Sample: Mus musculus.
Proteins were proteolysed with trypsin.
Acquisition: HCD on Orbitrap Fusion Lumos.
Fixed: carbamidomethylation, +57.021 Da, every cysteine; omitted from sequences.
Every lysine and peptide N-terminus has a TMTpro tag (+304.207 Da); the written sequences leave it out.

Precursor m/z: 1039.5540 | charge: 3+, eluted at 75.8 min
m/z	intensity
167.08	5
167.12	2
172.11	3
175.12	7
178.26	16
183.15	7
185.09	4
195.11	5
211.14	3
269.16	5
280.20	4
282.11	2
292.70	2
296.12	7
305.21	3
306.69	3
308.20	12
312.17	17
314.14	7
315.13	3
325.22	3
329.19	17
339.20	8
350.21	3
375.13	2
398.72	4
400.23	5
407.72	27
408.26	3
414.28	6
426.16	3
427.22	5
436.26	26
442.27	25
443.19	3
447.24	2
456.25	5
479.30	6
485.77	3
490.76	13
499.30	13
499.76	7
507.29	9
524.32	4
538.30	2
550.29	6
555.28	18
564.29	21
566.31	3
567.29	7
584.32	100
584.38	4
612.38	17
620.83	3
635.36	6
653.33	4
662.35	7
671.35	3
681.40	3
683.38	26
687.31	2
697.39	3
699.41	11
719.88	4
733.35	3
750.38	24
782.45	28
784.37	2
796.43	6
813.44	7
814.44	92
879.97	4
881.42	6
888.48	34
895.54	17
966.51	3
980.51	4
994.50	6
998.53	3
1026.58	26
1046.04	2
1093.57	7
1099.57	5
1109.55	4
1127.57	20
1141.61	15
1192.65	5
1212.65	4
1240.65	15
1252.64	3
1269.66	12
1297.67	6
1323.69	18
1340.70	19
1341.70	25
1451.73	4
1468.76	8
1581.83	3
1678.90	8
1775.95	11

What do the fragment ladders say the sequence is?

For the precursor at m/z 1039.5540 in charge state 3+, the neutral mass is 3115.640 Da.

With water plus a proton (19.018) as the starting point, the y ladder from the C-terminus reads:
y1 175.12: +156.10 = R
y3 329.19: +154.07 = a gap, perhaps G + P
y4 400.23: +71.04 = A
y6 584.32: +184.09 = a gap, perhaps P + S
y7 683.38: +99.06 = V
y8 782.45: +99.07 = V
y9 895.54: +113.09 = L/I
y10 1026.58: +131.04 = M
y11 1141.61: +115.03 = D
y12 1269.66: +128.05 = Q
y13 1340.70: +71.04 = A
y14 1468.76: +128.06 = Q
y15 1581.83: +113.07 = L/I
y16 1678.90: +97.07 = P
y17 1775.95: +97.05 = P
The whole peptide (MH+) lies 1340.70 above the last y ion, matching a gap of unknown composition

b ladder from the N-terminus, baseline proton = 1.007:
b1 442.27: +441.26 = H with the terminal +304.21
b2 499.30: +57.03 = G
b3 612.38: +113.08 = L/I
b4 699.41: +87.03 = S
b5 814.44: +115.03 = D
b7 998.53: +184.09 = a gap, perhaps P + S
b8 1127.57: +129.04 = E
b9 1240.65: +113.08 = L/I
b10 1341.70: +101.05 = T

Together the steps give HGLSD[184.09 Da]ELTPPLQAQDMLVV[184.09 Da]A[154.07 Da]R, with each open stretch written as its mass. L is written for L/I.

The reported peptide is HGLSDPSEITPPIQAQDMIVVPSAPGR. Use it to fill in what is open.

The gap of 184.09 is PS, calculated 184.085.
The gap of 184.09 is PS, calculated 184.085.
The gap of 154.07 is PG, calculated 154.074.
Calculated mass 3115.630 Da; observed 3115.640 Da.

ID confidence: 0.99
Peaks accounted for:
175.12  y1
329.19  y3
400.23  y4
584.32  y6
683.38  y7
782.45  y8
895.54  y9
1026.58  y10
1141.61  y11
1269.66  y12
1340.70  y13
1468.76  y14
1581.83  y15
1678.90  y16
1775.95  y17
888.48  y17(2+)
442.27  b1
499.30  b2
612.38  b3
306.69  b3(2+)
699.41  b4
350.21  b4(2+)
814.44  b5
407.72  b5(2+)
456.25  b6(2+)
998.53  b7
499.76  b7(2+)
1127.57  b8
564.29  b8(2+)
1240.65  b9
620.83  b9(2+)
1341.70  b10
671.35  b10(2+)
719.88  b11(2+)
1046.04  b17(2+)
312.17  y3-NH3
566.31  y6-H2O
567.29  y6-NH3
1252.64  y12-NH3
1451.73  y14-NH3
681.40  b4-H2O
796.43  b5-H2O
398.72  b5-H2O(2+)
447.24  b6-H2O(2+)
980.51  b7-H2O
490.76  b7-H2O(2+)
1109.55  b8-H2O
555.28  b8-H2O(2+)
1323.69  b10-H2O
662.35  b10-H2O(2+)
879.97  b14-H2O(2+)
414.28  a1
584.38  a3
1099.57  a8
1212.65  a9
167.08  int PS-H2O
167.12  int PP-CO
183.15  int PI-CO
185.09  int PS
195.11  int PP
211.14  int PI
296.12  int PSE-H2O
308.20  int PPI
314.14  int PSE
315.13  int AQD
339.20  int PIQ
375.13  int QDM
427.22  int PSEI
436.26  int PPIQ
443.19  int QAQD
507.29  int PPIQA
538.30  int PIQAQ
635.36  int PPIQAQ
653.33  int PIQAQD
305.21  intact tag